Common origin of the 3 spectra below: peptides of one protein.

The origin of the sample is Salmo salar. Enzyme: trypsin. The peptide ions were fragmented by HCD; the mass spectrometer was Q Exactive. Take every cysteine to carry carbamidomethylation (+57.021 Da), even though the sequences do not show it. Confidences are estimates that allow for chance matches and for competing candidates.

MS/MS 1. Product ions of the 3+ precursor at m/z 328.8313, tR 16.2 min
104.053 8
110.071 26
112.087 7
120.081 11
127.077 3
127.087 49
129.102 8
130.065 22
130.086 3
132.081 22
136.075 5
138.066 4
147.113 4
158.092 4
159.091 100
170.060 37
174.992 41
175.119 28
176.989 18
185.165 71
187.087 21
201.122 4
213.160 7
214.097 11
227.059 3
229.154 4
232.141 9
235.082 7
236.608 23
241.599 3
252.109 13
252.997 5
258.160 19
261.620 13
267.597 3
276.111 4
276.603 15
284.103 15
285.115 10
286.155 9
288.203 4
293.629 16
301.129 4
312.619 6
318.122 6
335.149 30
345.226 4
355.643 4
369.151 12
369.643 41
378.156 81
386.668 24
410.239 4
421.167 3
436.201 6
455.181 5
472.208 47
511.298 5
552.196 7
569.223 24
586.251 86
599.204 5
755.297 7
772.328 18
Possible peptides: {"LVWNHCR": "very high"}
Assigned peaks: 110.071 -> H immonium; 112.087 -> R-NH3 immonium; 158.092 -> y1-NH3+; 159.091 -> W immonium; 175.119 -> y1+; 185.165 -> a2+; 213.160 -> b2+; 236.608 -> y3++; 252.109 -> NH internal; 258.160 -> VW-CO internal; 285.115 -> y4-NH3++; 286.155 -> VW internal; 293.629 -> y4++; 301.129 -> WN internal; 318.122 -> y2-NH3+; 335.149 -> y2+; 378.156 -> y5-NH3++; 386.668 -> y5++; 436.201 -> y6++; 455.181 -> y3-NH3+; 472.208 -> y3+; 569.223 -> y4-NH3+; 586.251 -> y4+; 755.297 -> y5-NH3+; 772.328 -> y5+

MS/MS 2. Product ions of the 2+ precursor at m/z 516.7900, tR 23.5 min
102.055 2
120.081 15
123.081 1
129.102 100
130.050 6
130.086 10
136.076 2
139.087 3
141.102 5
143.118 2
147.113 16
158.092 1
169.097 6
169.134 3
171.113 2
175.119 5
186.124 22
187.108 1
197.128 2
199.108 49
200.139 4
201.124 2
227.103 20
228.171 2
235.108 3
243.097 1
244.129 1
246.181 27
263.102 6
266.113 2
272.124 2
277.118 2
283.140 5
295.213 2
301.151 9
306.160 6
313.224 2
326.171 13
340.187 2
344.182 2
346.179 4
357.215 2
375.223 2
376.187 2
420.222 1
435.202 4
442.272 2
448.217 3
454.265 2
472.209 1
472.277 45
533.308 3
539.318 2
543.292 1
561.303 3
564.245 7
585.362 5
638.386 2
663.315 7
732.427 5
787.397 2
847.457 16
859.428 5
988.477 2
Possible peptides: {"GKDFIPEVK": "very high"}
Assigned peaks: 102.055 -> E immonium; 120.081 -> F immonium; 129.102 -> y1-H2O+; 130.086 -> y1-NH3+; 147.113 -> y1+; 169.097 -> b2-NH3+; 186.124 -> b2+; 228.171 -> y2-H2O+; 246.181 -> y2+; 283.140 -> b3-H2O+; 301.151 -> b3+; 326.171 -> PEV internal; 340.187 -> IPE internal; 357.215 -> y3-H2O+; 375.223 -> y3+; 376.187 -> DFI internal; 420.222 -> a4+; 448.217 -> b4+; 454.265 -> y4-H2O+; 472.277 -> y4+; 533.308 -> a5+; 543.292 -> b5-H2O+; 561.303 -> b5+; 585.362 -> y5+; 732.427 -> y6+; 787.397 -> b7+; 847.457 -> y7+

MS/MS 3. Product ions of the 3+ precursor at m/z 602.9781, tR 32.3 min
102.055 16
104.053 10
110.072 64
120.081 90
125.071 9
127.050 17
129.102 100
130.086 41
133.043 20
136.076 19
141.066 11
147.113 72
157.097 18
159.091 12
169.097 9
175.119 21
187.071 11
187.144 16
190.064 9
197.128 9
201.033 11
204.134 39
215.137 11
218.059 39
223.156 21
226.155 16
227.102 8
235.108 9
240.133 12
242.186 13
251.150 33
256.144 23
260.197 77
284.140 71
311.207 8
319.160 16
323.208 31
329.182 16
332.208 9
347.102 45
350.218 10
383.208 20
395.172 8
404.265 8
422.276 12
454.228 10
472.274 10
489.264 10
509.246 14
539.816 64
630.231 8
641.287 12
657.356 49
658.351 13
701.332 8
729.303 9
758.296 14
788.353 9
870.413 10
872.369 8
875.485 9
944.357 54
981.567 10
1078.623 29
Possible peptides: {"CGEPWVPPKVPAAVDGK": "very high"}
Assigned peaks: 102.055 -> E immonium; 129.102 -> y1-H2O+; 130.086 -> y1-NH3+; 133.043 -> a1+; 147.113 -> y1+; 159.091 -> W immonium; 190.064 -> a2+; 204.134 -> y2+; 218.059 -> b2+; 240.133 -> PAA internal; 319.160 -> y3+; 323.208 -> PPK internal; 329.182 -> y7++; 347.102 -> b3+; 383.208 -> PWV internal; 422.276 -> VPPK internal; 454.228 -> PAAVD internal; 489.264 -> y5+; 539.816 -> y11++; 630.231 -> b5+; 657.356 -> y7+; 729.303 -> b6+; 981.567 -> y10+; 1078.623 -> y11+

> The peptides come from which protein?
Prothrombin (LOC106587117, A0A1S3PSI5).

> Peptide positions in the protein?
CGEPWVPPKVPAAVDGK (191-207), GKDFIPEVK (250-258), LVWNHCR (259-265).

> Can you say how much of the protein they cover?
The peptides include 33 of the 622 residues of the protein (5%).